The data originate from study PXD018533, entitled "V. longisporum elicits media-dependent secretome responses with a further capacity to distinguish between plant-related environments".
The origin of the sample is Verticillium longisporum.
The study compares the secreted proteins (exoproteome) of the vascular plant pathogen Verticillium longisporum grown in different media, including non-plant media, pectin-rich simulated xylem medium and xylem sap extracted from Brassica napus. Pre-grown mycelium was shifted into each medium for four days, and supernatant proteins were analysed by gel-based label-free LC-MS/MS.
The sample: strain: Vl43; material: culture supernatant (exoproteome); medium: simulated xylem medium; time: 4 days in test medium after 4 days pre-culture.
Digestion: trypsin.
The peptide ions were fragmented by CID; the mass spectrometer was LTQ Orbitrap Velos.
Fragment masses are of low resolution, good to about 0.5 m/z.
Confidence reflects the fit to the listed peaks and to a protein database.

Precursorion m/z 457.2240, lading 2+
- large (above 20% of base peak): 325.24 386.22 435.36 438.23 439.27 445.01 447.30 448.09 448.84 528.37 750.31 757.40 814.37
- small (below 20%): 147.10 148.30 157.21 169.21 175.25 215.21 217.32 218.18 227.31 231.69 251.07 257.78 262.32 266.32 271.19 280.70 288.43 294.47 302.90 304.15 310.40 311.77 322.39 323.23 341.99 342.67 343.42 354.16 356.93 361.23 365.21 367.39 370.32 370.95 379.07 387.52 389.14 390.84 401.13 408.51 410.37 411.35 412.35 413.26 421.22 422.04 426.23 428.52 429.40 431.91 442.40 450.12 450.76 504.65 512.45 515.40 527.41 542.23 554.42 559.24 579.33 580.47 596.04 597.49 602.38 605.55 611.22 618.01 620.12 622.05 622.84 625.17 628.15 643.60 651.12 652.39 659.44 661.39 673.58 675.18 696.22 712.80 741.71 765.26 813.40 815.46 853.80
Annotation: y1 (147.10), y2 (218.18), y3 (365.21), y4 (528.37), y6 (757.40), y7 (814.37), b2 (157.21), b3 (271.19), b4 (386.22), b7-NH3 (750.31), y7 isotope (815.46)
ID: VGNDYFAK 0.99
Monoisotopic mass: 912.4341 Da
Matched intensity: 29%
Backbone bonds with an ion: 7 of 7
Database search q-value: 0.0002
Order taken from the database: none